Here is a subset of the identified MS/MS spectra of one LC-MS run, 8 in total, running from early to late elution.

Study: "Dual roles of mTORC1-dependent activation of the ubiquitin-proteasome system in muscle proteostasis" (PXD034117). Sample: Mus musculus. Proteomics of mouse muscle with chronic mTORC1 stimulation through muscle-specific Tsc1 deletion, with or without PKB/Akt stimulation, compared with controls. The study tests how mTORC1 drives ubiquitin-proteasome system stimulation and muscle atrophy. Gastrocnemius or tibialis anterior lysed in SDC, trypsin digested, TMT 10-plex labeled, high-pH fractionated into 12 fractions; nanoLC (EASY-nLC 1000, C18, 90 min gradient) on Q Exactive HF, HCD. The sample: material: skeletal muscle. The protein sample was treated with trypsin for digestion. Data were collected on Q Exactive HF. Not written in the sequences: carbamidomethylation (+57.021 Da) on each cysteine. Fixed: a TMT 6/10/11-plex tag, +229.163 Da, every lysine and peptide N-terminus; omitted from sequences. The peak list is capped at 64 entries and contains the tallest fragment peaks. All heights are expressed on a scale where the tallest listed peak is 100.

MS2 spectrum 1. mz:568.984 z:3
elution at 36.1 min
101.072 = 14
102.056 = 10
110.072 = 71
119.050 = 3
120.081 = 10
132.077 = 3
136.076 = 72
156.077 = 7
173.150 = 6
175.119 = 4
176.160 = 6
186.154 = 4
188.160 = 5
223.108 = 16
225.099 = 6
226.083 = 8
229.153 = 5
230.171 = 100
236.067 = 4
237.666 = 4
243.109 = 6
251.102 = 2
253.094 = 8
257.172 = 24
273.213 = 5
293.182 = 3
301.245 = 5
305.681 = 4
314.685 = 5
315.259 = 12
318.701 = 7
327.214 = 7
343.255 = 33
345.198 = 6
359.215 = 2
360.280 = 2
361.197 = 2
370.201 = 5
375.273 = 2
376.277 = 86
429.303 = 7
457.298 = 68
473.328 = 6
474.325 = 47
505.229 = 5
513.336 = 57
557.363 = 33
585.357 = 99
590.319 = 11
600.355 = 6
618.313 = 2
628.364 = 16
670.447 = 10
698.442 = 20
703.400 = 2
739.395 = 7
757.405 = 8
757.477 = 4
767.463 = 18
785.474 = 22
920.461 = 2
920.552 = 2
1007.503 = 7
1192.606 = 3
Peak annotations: 376.28 (y1), 513.34 (y2), 257.17 (y2++), 628.36 (y3), 314.69 (y3++), 757.41 (y4), 920.46 (y5), 1007.50 (y6), 343.26 (b1), 457.30 (b2), 585.36 (b3), 698.44 (b4), 785.47 (b5), 1192.61 (b8), 305.68 (y3-H2O++), 739.40 (y4-H2O), 370.20 (y4-H2O++), 767.46 (b5-H2O), 315.26 (a1), 429.30 (a2), 557.36 (a3), 670.45 (a4), 757.48 (a5), 223.11 (int. SY-CO), 225.10 (int. DH-CO), 243.11 (int. NQ), 251.10 (int. SY), 253.09 (int. DH), 101.07 (imm Q), 102.06 (imm E), 110.07 (imm H), 136.08 (imm Y), 230.17 (whole tag)
First choice: LNQISYEDHK
Posterior probability: 0.99
Lower-ranked matches: n/a
Intensity explained: 82%

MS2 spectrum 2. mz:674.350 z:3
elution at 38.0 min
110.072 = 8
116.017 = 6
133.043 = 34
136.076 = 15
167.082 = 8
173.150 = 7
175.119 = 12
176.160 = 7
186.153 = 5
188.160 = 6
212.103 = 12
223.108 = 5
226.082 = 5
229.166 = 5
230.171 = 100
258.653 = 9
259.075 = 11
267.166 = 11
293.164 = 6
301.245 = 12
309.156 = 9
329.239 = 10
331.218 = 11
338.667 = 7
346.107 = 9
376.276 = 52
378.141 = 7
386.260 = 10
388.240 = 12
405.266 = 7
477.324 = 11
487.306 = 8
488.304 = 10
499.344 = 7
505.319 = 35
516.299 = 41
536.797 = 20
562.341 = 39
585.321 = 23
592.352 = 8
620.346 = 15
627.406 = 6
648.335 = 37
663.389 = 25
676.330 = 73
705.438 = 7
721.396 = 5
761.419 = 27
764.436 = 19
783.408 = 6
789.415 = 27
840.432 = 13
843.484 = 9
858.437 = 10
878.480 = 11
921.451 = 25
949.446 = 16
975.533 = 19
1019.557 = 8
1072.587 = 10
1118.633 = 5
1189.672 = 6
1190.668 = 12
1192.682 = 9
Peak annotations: 376.28 (y1), 505.32 (y2), 562.34 (y3), 663.39 (y4), 764.44 (y5), 878.48 (y6), 975.53 (y7), 1072.59 (y8), 536.80 (y8++), 331.22 (b1), 388.24 (b2), 516.30 (b3), 676.33 (b4), 789.42 (b5), 949.45 (b6), 487.31 (y2-H2O), 488.30 (a3), 648.34 (a4), 761.42 (a5), 921.45 (a6), 212.10 (int. PN), 309.16 (int. PPN), 133.04 (imm C(cam)), 230.17 (whole tag)
First choice: TGQCICPPNTTGEK
Posterior probability: 0.99
Lower-ranked matches: n/a
Intensity explained: 66%
Probable second peptide in the scan: VGIQTDEK/2 at m/z 674.40, with 386.26 (b2), 499.34 (b3), 620.35 (y3), 627.41 (b4), 721.40 (y4), 843.48 (b6), 1019.56 (y7)

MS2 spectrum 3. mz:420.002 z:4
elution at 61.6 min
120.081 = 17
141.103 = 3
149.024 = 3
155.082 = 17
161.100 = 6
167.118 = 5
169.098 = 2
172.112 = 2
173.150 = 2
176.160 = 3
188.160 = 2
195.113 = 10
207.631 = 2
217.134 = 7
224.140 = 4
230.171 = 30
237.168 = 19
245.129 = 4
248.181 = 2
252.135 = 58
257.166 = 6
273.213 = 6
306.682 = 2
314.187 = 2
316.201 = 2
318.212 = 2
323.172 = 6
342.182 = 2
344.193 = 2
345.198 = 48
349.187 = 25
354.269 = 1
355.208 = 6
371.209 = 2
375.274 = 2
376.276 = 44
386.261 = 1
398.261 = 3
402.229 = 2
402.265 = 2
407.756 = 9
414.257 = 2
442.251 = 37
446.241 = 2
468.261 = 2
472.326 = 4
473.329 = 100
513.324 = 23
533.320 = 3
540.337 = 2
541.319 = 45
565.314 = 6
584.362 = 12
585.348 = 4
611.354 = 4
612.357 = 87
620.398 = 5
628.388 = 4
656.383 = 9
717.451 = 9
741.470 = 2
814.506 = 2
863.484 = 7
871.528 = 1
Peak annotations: 376.28 (y1), 473.33 (y2), 237.17 (y2++), 620.40 (y3), 717.45 (y4), 814.51 (y5), 407.76 (y5++), 871.53 (y6), 533.32 (y8++), 345.20 (b1), 442.25 (b2), 541.32 (b3), 612.36 (b4), 863.48 (b7), 414.26 (a2), 513.32 (a3), 584.36 (a4), 141.10 (int. AP-CO), 155.08 (int. PG), 167.12 (int. PP-CO), 169.10 (int. AP), 195.11 (int. PP), 217.13 (int. PF-CO), 245.13 (int. PF), 252.14 (int. PPG), 323.17 (int. APPG), 342.18 (int. PPF), 349.19 (int. PPGP), 446.24 (int. PPGPP), 120.08 (imm F), 230.17 (whole tag)
First choice: DPVAPPGPPFPK
Posterior probability: 0.99
Lower-ranked matches: n/a
Intensity explained: 86%

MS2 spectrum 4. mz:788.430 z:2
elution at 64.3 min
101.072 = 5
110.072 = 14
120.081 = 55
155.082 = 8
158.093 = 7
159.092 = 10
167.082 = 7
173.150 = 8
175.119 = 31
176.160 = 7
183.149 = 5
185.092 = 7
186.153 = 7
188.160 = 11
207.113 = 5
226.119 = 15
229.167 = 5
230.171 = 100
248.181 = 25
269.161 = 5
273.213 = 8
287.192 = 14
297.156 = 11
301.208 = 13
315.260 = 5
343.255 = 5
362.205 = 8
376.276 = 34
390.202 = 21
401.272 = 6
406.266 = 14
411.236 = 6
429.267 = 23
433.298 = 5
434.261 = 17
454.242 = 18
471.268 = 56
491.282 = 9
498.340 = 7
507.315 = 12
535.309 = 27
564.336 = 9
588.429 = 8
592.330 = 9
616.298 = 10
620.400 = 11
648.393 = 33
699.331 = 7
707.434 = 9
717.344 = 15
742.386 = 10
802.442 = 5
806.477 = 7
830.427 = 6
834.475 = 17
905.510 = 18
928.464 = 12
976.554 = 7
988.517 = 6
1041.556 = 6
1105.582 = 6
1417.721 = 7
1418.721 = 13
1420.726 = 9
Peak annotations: 175.12 (y1), 471.27 (y5), 742.39 (y8), 928.46 (y9), 1041.56 (y10), 287.19 (b1), 434.26 (b2), 535.31 (b3), 648.39 (b4), 834.48 (b5), 905.51 (b6), 976.55 (b7), 1105.58 (b8), 158.09 (y1-NH3), 454.24 (y5-NH3), 406.27 (a2), 507.32 (a3), 620.40 (a4), 806.48 (a5), 155.08 (int. PG), 226.12 (int. PGA), 297.16 (int. PGAA), 362.21 (int. FTL), 120.08 (imm F), 159.09 (imm W), 230.17 (whole tag)
First choice: GFTLWAAEPGAAR
Posterior probability: 0.99
Lower-ranked matches: n/a
Intensity explained: 59%

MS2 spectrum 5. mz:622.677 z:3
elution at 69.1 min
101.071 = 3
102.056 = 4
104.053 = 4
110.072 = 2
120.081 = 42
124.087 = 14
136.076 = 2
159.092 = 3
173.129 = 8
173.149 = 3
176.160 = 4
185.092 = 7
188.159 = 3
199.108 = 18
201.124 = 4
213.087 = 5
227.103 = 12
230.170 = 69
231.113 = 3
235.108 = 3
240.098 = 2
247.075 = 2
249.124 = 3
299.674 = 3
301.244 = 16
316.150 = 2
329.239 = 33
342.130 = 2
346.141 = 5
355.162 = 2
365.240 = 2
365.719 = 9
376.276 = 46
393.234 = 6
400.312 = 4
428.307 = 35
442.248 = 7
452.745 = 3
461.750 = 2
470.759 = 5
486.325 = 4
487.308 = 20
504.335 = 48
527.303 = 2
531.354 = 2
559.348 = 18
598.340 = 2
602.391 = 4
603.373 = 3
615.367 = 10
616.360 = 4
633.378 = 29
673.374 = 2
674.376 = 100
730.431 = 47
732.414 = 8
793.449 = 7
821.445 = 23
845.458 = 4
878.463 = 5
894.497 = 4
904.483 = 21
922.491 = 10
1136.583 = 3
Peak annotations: 376.28 (y1), 504.34 (y2), 633.38 (y3), 730.43 (y4), 365.72 (y4++), 845.46 (y5), 329.24 (b1), 428.31 (b2), 559.35 (b3), 674.38 (b4), 821.45 (b5), 922.49 (b6), 1136.58 (b8), 486.33 (y2-H2O), 487.31 (y2-NH3), 615.37 (y3-H2O), 904.48 (b6-H2O), 301.24 (a1), 400.31 (a2), 531.35 (a3), 793.45 (a5), 894.50 (a6), 173.13 (int. TV-CO), 185.09 (int. DP-CO), 199.11 (int. PE-CO), 201.12 (int. TV), 213.09 (int. DP), 227.10 (int. PE), 231.11 (int. FT-H2O), 247.08 (int. MD), 249.12 (int. FT), 316.15 (int. TVD), 342.13 (int. DPE), 346.14 (int. VMD), 355.16 (int. PEQ), 101.07 (imm Q), 102.06 (imm E), 104.05 (imm M), 120.08 (imm F), 230.17 (whole tag)
First choice: VVMDFTVDPEQK
Posterior probability: 0.99
Lower-ranked matches: n/a
Intensity explained: 88%

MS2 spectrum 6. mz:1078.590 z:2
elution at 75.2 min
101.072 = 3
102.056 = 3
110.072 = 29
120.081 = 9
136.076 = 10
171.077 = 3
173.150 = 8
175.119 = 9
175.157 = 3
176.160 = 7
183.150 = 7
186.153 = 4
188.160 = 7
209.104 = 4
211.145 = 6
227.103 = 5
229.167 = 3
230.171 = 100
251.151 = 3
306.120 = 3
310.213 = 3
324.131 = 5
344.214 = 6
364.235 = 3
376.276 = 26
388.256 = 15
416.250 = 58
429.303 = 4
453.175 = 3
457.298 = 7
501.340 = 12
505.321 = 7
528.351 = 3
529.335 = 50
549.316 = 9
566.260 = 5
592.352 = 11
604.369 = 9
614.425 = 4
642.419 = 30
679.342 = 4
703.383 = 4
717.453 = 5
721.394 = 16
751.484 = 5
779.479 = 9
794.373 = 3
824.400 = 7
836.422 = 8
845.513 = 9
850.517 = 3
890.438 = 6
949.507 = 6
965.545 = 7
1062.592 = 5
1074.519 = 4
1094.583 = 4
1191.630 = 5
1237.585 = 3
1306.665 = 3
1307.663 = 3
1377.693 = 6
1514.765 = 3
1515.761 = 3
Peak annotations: 376.28 (y1), 505.32 (y2), 592.35 (y3), 721.39 (y4), 836.42 (y5), 949.51 (y6), 1062.59 (y7), 1191.63 (y8), 1306.67 (y9), 1377.69 (y10), 1514.77 (y11), 416.25 (b1), 529.34 (b2), 642.42 (b3), 779.48 (b4), 850.52 (b5), 965.55 (b6), 1094.58 (b7), 703.38 (y4-H2O), 388.26 (a1), 501.34 (a2), 614.43 (a3), 751.48 (a4), 209.10 (int. HA), 251.15 (int. IH), 324.13 (int. HAD), 364.24 (int. IIH), 453.18 (int. HADE), 102.06 (imm E), 110.07 (imm H), 230.17 (whole tag), 1307.66 (y9 13C), 1515.76 (y11 13C)
First choice: WIIHADELLDESEK
Posterior probability: 0.99
Lower-ranked matches: n/a
Intensity explained: 73%
Probable second peptide in the scan: NIFLQYASTEVDGEHYM(ox)TPEDFVQR/3 at m/z 1078.85, with 175.12 (y1), 457.30 (b2), 549.32 (y4), 604.37 (b3), 717.45 (b4), 845.51 (b5), 890.44 (y7)

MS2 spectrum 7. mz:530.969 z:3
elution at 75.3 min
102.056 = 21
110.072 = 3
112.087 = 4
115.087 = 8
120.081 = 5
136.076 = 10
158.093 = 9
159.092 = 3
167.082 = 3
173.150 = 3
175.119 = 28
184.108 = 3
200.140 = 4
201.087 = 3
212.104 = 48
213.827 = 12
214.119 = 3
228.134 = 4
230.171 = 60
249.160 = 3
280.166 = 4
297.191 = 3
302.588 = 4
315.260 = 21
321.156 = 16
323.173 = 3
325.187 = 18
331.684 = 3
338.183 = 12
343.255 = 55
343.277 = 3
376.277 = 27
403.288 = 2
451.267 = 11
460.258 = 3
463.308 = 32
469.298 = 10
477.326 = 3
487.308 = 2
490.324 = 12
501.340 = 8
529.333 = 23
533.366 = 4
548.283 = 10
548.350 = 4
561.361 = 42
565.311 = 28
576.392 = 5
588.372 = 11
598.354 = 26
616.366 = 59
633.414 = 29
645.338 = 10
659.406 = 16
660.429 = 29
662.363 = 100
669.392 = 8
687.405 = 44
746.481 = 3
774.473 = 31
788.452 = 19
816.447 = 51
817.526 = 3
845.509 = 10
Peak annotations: 175.12 (y1), 338.18 (y2), 451.27 (y3), 565.31 (y4), 662.36 (y5), 331.68 (y5++), 343.26 (b1), 529.33 (b2), 616.37 (b3), 687.41 (b4), 816.45 (b5), 158.09 (y1-NH3), 321.16 (y2-NH3), 548.28 (y4-NH3), 645.34 (y5-NH3), 323.17 (y5-NH3++), 598.35 (b3-H2O), 669.39 (b4-H2O), 315.26 (a1), 501.34 (a2), 588.37 (a3), 659.41 (a4), 788.45 (a5), 184.11 (int. PN-CO), 200.14 (int. NL-CO), 201.09 (int. AE), 212.10 (int. PN), 228.13 (int. NL), 325.19 (int. IPN), 102.06 (imm E), 112.09 (imm R-NH3), 136.08 (imm Y), 159.09 (imm W), 230.17 (whole tag)
First choice: LWSAEIPNLYR
Posterior probability: 0.99
Lower-ranked matches: n/a
Intensity explained: 71%

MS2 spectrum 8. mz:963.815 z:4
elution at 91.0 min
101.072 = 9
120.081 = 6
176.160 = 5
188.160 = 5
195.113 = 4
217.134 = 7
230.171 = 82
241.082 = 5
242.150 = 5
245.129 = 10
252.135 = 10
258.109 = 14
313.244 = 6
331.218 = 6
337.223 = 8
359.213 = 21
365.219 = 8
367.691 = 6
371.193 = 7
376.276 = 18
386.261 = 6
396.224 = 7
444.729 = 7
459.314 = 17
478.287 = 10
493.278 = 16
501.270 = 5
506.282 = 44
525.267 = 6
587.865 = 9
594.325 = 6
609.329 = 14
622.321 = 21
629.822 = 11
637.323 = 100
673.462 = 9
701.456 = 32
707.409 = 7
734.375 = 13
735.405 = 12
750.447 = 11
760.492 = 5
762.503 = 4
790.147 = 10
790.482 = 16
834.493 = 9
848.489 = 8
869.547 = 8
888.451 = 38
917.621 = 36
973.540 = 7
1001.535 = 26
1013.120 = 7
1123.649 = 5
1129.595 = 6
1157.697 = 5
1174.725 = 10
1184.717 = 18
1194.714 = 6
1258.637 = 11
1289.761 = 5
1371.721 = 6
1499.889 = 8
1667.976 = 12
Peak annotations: 376.28 (y1), 917.62 (y4), 459.31 (y4++), 1174.73 (y6), 587.87 (y6++), 1289.76 (y7), 1499.89 (y9), 750.45 (y9++), 1667.98 (y11), 834.49 (y11++), 1013.12 (y12++), 1184.72 (y15++), 790.15 (y15+++), 359.21 (b1), 506.28 (b2), 637.32 (b3), 734.38 (b4), 888.45 (b6), 1001.54 (b7), 1129.60 (b8), 1258.64 (b9), 1371.72 (b10), 1157.70 (y6-NH3), 331.22 (a1), 478.29 (a2), 609.33 (a3), 973.54 (a7), 195.11 (int. PP), 217.13 (int. PF-CO), 242.15 (int. LQ), 245.13 (int. PF), 252.14 (int. PPG), 258.11 (int. QE), 365.22 (int. PPGL), 371.19 (int. LQE), 396.22 (int. PGLQ), 493.28 (int. PPGLQ), 525.27 (int. PGLQE), 622.32 (int. PPGLQE), 701.46 (int. PFVK), 869.55 (int. PFVKPA), 101.07 (imm Q), 120.08 (imm F), 230.17 (whole tag), 790.48 (y15+++ 13C)
First choice: EFMPPGLQELIPFVKPAPIDQEPSKK
Posterior probability: 0.99
Lower-ranked matches: n/a
Intensity explained: 85%